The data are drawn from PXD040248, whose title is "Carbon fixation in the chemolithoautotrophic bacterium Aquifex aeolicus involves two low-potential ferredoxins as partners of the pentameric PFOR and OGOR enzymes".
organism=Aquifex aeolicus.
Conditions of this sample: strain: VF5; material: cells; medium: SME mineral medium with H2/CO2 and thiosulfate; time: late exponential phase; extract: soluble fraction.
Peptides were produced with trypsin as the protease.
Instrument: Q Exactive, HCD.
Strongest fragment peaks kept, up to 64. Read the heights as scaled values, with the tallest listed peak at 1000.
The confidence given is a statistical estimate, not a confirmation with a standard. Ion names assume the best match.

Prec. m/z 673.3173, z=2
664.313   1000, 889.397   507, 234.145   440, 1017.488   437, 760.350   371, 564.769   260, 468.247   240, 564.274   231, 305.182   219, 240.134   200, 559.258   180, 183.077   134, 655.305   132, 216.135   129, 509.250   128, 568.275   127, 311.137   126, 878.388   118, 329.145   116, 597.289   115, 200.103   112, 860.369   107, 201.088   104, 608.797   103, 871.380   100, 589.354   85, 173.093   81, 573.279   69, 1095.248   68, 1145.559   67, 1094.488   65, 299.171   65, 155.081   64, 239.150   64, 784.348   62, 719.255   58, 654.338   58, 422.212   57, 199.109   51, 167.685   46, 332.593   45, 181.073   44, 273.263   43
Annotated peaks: 664.313 [precursor-H2O^2+], 889.397 [y7], 234.145 [y2], 1017.488 [y8], 760.350 [y6], 564.769 [y9-NH3^2+], 468.247 [y4], 564.274 [y9-H2O^2+], 305.182 [y3], 183.077 [b2-H2O], 216.135 [y2-H2O], 509.250 [y8^2+], 568.275 [b5-H2O], 311.137 [b3-H2O], 878.388 [b7], 329.145 [b3], 597.289 [y5], 200.103 [int. AQ], 860.369 [b7-H2O], 201.088 [b2], 608.797 [y10^2+], 871.380 [y7-H2O], 173.093 [a2], 573.279 [y9^2+], 1145.559 [y9], 1094.488 [b9-H2O]
Hits: {"EAQKEYEYASK": 0.99}
Formula: C59H88N14O22; Calculated monoisotopic mass: 1344.6198 Da; Backbone bonds with an ion: 9 of 10; Protein's organism: Aquifex aeolicus; Neutral mass: 1344.620 Da; Order not fixed by the main ion series: S10-K11